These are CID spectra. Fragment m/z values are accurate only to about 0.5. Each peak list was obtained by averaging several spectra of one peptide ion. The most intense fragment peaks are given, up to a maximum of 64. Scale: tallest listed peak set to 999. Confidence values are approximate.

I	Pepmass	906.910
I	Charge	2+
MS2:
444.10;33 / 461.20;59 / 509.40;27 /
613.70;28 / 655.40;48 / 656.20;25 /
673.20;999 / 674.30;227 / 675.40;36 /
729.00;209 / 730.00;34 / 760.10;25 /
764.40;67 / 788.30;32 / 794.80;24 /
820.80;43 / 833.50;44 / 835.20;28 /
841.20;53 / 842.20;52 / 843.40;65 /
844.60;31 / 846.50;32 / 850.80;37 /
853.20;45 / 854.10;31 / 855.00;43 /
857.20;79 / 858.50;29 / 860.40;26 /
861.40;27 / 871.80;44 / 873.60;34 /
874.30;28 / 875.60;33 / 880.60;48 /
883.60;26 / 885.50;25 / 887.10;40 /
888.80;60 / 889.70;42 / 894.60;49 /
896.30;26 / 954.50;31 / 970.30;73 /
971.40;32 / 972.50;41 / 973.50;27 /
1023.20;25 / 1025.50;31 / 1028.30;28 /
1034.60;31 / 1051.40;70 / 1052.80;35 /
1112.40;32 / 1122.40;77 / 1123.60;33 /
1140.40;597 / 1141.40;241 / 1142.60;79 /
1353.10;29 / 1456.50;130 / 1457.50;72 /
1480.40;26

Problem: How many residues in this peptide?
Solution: The peptide is 17 residues long.

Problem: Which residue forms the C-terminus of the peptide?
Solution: Lysine, i.e. K.

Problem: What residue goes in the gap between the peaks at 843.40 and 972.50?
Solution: The gap comes to 129.10. The residue that fits is glutamate (E), residue mass 129.04.

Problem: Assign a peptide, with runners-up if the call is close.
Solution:
1. VADAPEEEEGIPDQGEK [firm]

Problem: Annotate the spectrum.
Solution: y4-NH3 444.10, y4 461.20, y6 673.20, y6 isotope 674.30, y13++ 729.00, b8 841.20, y8 843.40, y8 isotope 844.60, y9-H2O 954.50, b9 970.30, b9 isotope 971.40, y9 972.50, y9 isotope 973.50, b11-H2O 1122.40, b11-H2O isotope 1123.60, b11 1140.40, b11 isotope 1141.40, y13 1456.50, y13 isotope 1457.50

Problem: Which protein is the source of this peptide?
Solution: Doublecortin domain-containing protein 2 (Dcdc2, D3ZR10), residues 380 to 396.